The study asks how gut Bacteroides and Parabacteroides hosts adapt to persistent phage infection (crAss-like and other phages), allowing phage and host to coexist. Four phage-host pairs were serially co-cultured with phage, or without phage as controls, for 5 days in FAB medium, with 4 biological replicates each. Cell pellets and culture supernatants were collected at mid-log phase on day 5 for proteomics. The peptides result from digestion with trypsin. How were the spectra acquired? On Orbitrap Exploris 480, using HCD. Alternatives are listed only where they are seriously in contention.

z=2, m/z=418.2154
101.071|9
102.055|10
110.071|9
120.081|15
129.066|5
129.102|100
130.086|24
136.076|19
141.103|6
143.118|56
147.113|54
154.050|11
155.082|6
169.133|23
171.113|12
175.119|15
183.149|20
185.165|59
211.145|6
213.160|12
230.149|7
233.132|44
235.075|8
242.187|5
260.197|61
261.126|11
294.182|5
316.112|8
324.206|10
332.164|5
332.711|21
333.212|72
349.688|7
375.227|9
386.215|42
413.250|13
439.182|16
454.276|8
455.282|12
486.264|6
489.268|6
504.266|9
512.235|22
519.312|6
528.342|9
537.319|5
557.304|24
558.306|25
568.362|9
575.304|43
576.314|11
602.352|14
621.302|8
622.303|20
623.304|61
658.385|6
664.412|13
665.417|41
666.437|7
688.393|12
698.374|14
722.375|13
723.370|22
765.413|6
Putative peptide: M(+15.99)LAEDLK
Estimated confidence: 99%
PTMs: oxidation on M1
Molecular formula: C35H62N8O13S
Cleavages seen: 6 of 6
Stretches of unproven order: none
Fragment matches: y(1)-H2O at 129.102, y(2) at 260.197, y(1) at 147.113, a(2) at 233.132, y(5) at 575.304, precursor-CH4SO++ at 386.215, y(1)-NH3 at 130.086, b(5)-CH4SO at 512.235, y(6) at 688.393, b(2) at 261.126, immonium E at 102.055, y(3) at 375.227, y(4) at 504.266, int. AED at 316.112, b(3) at 332.164, y(2)-H2O at 242.187